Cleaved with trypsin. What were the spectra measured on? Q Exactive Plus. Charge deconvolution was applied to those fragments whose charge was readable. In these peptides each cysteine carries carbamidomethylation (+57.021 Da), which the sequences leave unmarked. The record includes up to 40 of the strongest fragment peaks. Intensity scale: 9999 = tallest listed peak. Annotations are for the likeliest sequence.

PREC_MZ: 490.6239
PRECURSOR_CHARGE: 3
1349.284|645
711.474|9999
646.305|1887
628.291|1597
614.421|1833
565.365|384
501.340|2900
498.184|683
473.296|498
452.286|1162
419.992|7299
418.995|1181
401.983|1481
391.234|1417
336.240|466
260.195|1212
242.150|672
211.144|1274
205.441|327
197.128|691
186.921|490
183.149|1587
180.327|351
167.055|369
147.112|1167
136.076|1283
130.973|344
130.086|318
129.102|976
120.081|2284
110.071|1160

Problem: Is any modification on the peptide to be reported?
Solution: No, there is none to report.

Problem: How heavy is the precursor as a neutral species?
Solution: It comes to 1468.850 Da, via (m/z − 1.00728) × 3.

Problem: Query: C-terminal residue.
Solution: K, lysine.

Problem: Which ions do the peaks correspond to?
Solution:
  147.112 y1
  260.195 y2
  501.340 y4
  614.421 y5
  711.474 y6
  646.305 b6
  129.102 y1-H2O
  130.086 y1-NH3
  628.291 b6-H2O
  183.149 int(IP-CO)
  211.144 int(IP)
  242.150 int(IQ)
  452.286 int(PIIQ)
  565.365 int(PIIQL)

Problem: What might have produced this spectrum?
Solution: SKDDISIPIIQLK, probability 0.99

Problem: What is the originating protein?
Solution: Lipoprotein (SAMN05444388_102252, A0A1M5IVJ0), residues 61 to 73.

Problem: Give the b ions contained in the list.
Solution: b6.

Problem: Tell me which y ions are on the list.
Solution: y1, y2, y4, y5 and y6.

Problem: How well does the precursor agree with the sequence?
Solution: Compared with the calculated m/z (490.6240), the error amounts to -0.2 ppm.